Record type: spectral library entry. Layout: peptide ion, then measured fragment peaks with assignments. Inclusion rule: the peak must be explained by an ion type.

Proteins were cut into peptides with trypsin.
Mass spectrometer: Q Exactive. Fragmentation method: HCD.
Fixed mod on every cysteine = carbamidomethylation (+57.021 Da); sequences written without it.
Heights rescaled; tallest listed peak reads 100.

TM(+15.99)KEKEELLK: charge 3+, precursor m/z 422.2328
101.108	4	K immonium
102.056	12	E immonium
129.103	100	y1-H2O
130.087	48	y1-NH3
147.113	54	y1
185.092	12	b2-CH4SO
187.144	3	y3(2+)
242.187	4	y2-H2O
249.093	4	b2
260.197	10	y2
373.281	3	y3
400.900	4	precursor-CH4SO(3+)
502.325	3	y4
503.254	3	b8(2+)
508.804	10	y8(2+)
550.325	4	y9-CH4SO(2+)
582.320	4	y9(2+)
631.364	4	y5
759.456	3	y6
888.499	5	y7
Match confidence: 99%

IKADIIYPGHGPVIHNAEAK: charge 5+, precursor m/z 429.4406
102.056	13	E immonium
110.072	56	H immonium
129.103	84	y1-H2O
130.087	29	y1-NH3
136.076	100	Y immonium
147.113	42	y1
200.140	6	y2-H2O
201.124	18	y2-NH3
218.150	17	y2
242.186	6	b2
252.109	5	internal-GHG
254.149	5	internal-GPV
292.140	4	internal-PGH
300.156	4	internal-ADI
315.167	4	internal-KAD
335.171	5	y6(2+)
349.161	4	internal-PGHG
391.546	5	y11(3+)
410.551	5	y12(3+)
442.903	12	y13(3+)
443.238	12	y13(3+)+i
513.339	5	a5
518.284	9	y10(2+)
532.277	9	y5
541.340	12	b5
545.282	5	internal-PGHGPV
654.420	5	b6
669.331	9	y6
Match confidence: 99%